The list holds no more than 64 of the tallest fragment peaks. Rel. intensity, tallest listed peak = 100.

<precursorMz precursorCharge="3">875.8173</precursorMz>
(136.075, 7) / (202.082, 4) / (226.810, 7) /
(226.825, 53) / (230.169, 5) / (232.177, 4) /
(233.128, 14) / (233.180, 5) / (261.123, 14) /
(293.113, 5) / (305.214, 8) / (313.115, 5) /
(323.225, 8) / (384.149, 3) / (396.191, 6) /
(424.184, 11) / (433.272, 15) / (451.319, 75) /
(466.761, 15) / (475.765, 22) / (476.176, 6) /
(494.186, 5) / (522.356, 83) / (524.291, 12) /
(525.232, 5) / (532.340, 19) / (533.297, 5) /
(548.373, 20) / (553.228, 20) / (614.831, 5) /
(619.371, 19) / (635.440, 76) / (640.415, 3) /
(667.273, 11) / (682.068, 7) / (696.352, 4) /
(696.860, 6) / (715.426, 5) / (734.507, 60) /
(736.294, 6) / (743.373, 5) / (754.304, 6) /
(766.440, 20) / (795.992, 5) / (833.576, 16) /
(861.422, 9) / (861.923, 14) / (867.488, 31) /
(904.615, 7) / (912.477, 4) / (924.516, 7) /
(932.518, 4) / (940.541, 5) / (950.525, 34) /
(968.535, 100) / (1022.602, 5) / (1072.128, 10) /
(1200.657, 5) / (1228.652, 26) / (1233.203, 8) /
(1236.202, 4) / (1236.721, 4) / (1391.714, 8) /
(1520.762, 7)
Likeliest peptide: [+304.2071]-QVSFTTPYYENSAVVIAK[+304.2071] (confident)
Calculated monoisotopic mass: 2624.4347 Da; Explained intensity: 71%; Bond coverage: 15 of 17; Stretches of unproven order: P7-Y8, N11-S12
Peak identities:
b6	968.54
y2	522.36
y3	635.44
y1	451.32
y4	734.51
b6-H2O	950.53
b5	867.49
b8	1228.65
b4	766.44
internal PYYE	553.23
b3	619.37
b2	532.34
y5	833.58
b1	433.27
internal PY	261.12
internal PY-CO	233.13
internal PYY	424.18
internal PYYEN	667.27
tag ion	305.21
b9	1391.71
imm Y	136.08
b10	1520.76
y6	904.62
internal PYYENS	754.30
a6	940.54
internal YENS	494.19
internal TPYY	525.23
a8	1200.66
internal YE	293.11
internal NS	202.08

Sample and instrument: Cleaved with trypsin. Acquisition instrument: Orbitrap Fusion Lumos.